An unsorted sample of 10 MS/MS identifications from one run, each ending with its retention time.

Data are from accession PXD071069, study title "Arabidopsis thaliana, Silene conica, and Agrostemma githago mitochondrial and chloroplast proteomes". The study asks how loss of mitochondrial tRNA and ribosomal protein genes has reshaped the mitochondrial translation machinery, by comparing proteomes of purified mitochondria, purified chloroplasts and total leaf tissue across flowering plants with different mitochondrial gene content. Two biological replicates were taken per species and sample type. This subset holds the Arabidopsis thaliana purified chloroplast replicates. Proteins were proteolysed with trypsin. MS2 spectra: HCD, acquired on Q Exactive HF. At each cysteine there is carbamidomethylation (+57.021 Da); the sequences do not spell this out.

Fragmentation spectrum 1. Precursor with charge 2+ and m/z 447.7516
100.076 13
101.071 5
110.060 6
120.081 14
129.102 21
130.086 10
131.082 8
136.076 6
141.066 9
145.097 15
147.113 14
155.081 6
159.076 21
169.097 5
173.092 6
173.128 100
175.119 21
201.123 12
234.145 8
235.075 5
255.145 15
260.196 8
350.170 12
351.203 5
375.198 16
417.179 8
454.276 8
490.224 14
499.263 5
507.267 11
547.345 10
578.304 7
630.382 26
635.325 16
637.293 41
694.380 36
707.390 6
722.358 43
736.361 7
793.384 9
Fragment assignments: 147.113 [y1 +K], 260.196 [y2 +I], 547.345 [y5 +SSI], 694.380 [y6 +M[+15.9949]], 201.123 [b2 +TV], 129.102 [y1-H2O], 130.086 [y1-NH3], 630.382 [y6-CH4SO], 417.179 [b4-H2O], 173.128 [a2]
Candidate: TVM[+15.9949]SSIIK, probability 0.99
Recorded at 28.3 min

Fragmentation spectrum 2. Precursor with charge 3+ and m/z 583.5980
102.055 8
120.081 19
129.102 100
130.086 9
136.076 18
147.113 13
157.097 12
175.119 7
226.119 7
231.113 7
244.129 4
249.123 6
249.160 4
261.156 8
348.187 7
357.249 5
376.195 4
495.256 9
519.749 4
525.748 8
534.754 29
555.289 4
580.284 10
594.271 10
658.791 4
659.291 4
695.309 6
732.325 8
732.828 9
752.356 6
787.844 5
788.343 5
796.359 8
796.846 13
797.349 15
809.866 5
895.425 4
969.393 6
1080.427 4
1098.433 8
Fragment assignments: 147.113 [y1 +K], 261.156 [y2 +N], 348.187 [y3 +S], 495.256 [y4 +F], 594.271 [y9++], 658.791 [y10++ +E], 732.325 [y11++ +F], 796.846 [y12++ +E], 157.097 [b2 +GV], 130.086 [y1-NH3], 244.129 [y2-NH3], 787.844 [y12-H2O++], 129.102 [a2], 102.055 [imm. E], 120.081 [imm. F], 136.076 [imm. Y], 659.291 [y10++ M+1], 732.828 [y11++ M+1], 788.343 [y12-H2O++ M+1], 797.349 [y12++ M+1]
Candidate: GVEFEYREEDFSNK, probability 0.99
Recorded at 64.8 min

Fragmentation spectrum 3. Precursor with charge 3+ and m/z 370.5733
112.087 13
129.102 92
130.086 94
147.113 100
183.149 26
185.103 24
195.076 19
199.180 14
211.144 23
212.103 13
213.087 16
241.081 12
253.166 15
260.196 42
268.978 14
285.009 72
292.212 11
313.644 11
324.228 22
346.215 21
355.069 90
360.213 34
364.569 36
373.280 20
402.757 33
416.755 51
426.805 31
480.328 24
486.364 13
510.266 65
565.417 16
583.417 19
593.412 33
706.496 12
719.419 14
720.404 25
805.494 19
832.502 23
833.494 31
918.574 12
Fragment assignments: 147.113 [y1 +K], 260.196 [y2 +L], 373.280 [y3 +L], 486.364 [y4 +L], 583.417 [y5 +P], 292.212 [y5++], 426.805 [y7++ +LR], 129.102 [y1-H2O], 130.086 [y1-NH3], 241.081 [b2-NH3], 510.266 [b4-NH3], 719.419 [b6-H2O], 720.404 [b6-NH3], 360.213 [b6-H2O++], 832.502 [b7-H2O], 833.494 [b7-NH3], 416.755 [b7-H2O++], 364.569 [parent-H2O+++], 183.149 [internal-PL-CO], 211.144 [internal-PL], 324.228 [internal-PLL], 480.328 [internal-LRPL], 112.087 [imm. R-NH3]
Candidate: QELRPLLLK, probability 0.99
Recorded at 73.2 min

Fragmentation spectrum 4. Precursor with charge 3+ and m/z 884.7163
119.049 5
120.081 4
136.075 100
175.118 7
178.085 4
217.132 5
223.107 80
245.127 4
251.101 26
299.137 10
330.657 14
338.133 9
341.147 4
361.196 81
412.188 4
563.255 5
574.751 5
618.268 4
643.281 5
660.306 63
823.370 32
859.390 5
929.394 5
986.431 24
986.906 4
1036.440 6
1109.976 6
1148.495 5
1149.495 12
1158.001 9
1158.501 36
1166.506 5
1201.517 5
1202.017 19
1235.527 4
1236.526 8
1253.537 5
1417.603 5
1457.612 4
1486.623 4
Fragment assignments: 175.118 [y1 +R], 361.196 [y2 +W], 563.255 [y4 +SD], 660.306 [y5 +P], 330.657 [y5++], 823.370 [y6 +Y], 412.188 [y6++], 986.431 [y7 +Y], 1149.495 [y8 +Y], 1236.526 [y9 +S], 1158.001 [y18++], 1201.517 [y19++ +S], 251.101 [b2 +SY], 338.133 [b3 +S], 1253.537 [b11], 643.281 [y5-NH3], 1235.527 [b11-H2O], 618.268 [b11-H2O++], 1036.440 [b17-H2O++], 223.107 [a2], 217.132 [internal-PF-CO], 245.127 [internal-PF], 120.081 [imm. F], 136.075 [imm. Y]
Candidate: SYSPFVDREDGYSYYYPSDWR, probability 0.99
Recorded at 112.5 min

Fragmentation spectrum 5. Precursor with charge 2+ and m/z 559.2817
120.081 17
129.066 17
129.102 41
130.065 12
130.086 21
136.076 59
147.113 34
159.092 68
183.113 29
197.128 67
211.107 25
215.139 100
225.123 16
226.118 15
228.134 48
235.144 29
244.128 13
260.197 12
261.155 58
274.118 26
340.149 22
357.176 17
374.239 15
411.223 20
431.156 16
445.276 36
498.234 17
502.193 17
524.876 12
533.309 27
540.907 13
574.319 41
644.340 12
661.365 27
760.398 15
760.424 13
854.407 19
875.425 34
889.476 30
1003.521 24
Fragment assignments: 147.113 [y1 +K], 261.155 [y2 +N], 374.239 [y3 +L], 445.276 [y4 +A], 574.319 [y5 +E], 760.398 [y6 +W], 875.425 [y7 +D], 129.102 [y1-H2O], 130.086 [y1-NH3], 244.128 [y2-NH3], 225.123 [b2-H2O], 340.149 [b3-H2O], 215.139 [a2], 228.134 [internal-LN], 431.156 [internal-DWE], 502.193 [internal-DWEA], 159.092 [imm. W]
Candidate: EIDWEALNK, probability 0.99
Recorded at 77.0 min

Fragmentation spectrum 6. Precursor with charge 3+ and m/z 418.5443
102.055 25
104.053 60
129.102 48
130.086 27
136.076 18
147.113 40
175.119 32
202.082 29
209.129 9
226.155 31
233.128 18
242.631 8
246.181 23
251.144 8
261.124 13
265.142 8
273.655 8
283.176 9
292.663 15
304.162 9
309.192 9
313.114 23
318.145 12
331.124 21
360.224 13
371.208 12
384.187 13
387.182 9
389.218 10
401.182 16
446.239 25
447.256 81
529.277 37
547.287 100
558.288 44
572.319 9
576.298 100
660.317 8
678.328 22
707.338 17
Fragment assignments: 147.113 [y1 +K], 246.181 [y2 +V], 360.224 [y3 +N], 447.256 [y4 +S], 576.298 [y5 +E], 707.338 [y6 +M], 226.155 [b2 +KP], 389.218 [b3 +Y], 446.239 [b4 +G], 547.287 [b5 +T], 678.328 [b6 +M], 129.102 [y1-H2O], 130.086 [y1-NH3], 558.288 [y5-H2O], 209.129 [b2-NH3], 371.208 [b3-H2O], 529.277 [b5-H2O], 265.142 [b5-H2O++], 660.317 [b6-H2O], 202.082 [internal-SN], 233.128 [internal-PY-CO], 261.124 [internal-PY], 313.114 [internal-ESN-H2O], 318.145 [internal-PYG], 331.124 [internal-ESN], 102.055 [imm. E], 104.053 [imm. M], 136.076 [imm. Y]
Candidate: KPYGTMESNVK, probability 0.99
Recorded at 16.4 min

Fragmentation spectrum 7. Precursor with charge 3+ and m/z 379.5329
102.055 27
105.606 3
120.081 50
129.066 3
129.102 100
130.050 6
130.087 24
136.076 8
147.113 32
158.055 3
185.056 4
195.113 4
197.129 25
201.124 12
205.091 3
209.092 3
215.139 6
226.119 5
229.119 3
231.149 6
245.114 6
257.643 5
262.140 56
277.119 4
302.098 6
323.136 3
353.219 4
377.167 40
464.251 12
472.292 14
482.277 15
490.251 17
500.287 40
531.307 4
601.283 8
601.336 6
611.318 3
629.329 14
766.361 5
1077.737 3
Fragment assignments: 147.113 [y1 +K], 262.140 [y2 +D], 377.167 [y3 +D], 490.251 [y4 +L], 766.361 [y6 +FE], 129.102 [y1-H2O], 130.087 [y1-NH3], 245.114 [y2-NH3], 601.283 [y5-H2O], 353.219 [b3-H2O], 500.287 [b4-H2O], 629.329 [b5-H2O], 102.055 [a1], 215.139 [a2], 201.124 [internal-LD-CO], 229.119 [internal-LD], 277.119 [internal-FE], 120.081 [imm. F]
Candidate: EIKFELDDK, probability 0.99
Recorded at 63.1 min

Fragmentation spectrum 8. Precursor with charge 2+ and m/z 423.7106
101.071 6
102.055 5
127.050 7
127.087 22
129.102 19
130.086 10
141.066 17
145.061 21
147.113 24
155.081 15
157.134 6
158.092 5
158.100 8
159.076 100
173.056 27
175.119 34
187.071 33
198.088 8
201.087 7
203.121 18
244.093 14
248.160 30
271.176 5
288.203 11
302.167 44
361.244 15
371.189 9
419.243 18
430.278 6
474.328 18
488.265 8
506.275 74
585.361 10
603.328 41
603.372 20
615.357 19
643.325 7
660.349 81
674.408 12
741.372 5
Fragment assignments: 175.119 [y1 +R], 288.203 [y2 +I], 419.243 [y3 +M], 506.275 [y4 +S], 603.328 [y5 +P], 302.167 [y5++], 660.349 [y6 +G], 187.071 [b2 +DA], 244.093 [b3 +G], 158.092 [y1-NH3], 271.176 [y2-NH3], 488.265 [y4-H2O], 643.325 [y6-NH3], 159.076 [a2], 127.087 [internal-GP-CO], 155.081 [internal-GP]
Candidate: DAGPSMIR, probability 0.99
Recorded at 25.8 min

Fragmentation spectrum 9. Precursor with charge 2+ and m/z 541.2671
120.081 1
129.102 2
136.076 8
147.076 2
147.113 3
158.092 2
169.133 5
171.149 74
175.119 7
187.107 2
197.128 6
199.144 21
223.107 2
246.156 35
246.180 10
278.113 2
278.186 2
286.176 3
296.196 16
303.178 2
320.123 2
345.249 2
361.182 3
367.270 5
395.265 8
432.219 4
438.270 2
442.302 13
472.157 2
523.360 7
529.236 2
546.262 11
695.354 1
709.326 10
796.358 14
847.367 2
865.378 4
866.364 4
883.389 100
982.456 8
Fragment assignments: 175.119 [y1 +R], 246.156 [y2 +A], 361.182 [y3 +D], 432.219 [y4 +A], 546.262 [y5 +N], 709.326 [y6 +Y], 796.358 [y7 +S], 883.389 [y8 +S], 982.456 [y9 +V], 199.144 [b2 +VV], 286.176 [b3 +S], 158.092 [y1-NH3], 529.236 [y5-NH3], 865.378 [y8-H2O], 866.364 [y8-NH3], 171.149 [a2], 187.107 [internal-VS], 278.113 [internal-YN], 136.076 [imm. Y]
Candidate: VVSSYNADAR, probability 0.99
Recorded at 12.6 min

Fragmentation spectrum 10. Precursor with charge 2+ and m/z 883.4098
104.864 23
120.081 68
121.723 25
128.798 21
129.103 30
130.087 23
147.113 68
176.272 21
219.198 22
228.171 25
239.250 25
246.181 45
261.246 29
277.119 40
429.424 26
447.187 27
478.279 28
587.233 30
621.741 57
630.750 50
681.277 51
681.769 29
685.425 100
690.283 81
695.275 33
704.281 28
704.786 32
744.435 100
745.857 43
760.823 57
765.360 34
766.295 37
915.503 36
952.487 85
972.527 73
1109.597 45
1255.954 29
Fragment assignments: 147.113 [y1 +K], 246.181 [y2 +V], 915.503 [y8], 972.527 [y9 +G], 1109.597 [y10 +H], 277.119 [b2 +FE], 587.233 [b10++], 630.750 [b11++ +S], 704.281 [b12++ +F], 760.823 [b13++ +L], 129.103 [y1-H2O], 130.087 [y1-NH3], 228.171 [y2-H2O], 621.741 [b11-H2O++], 695.275 [b12-H2O++], 120.081 [imm. F], 704.786 [b12++ M+1]
Candidate: FEGCYHGHANSFLVK, probability 0.99
Recorded at 60.4 min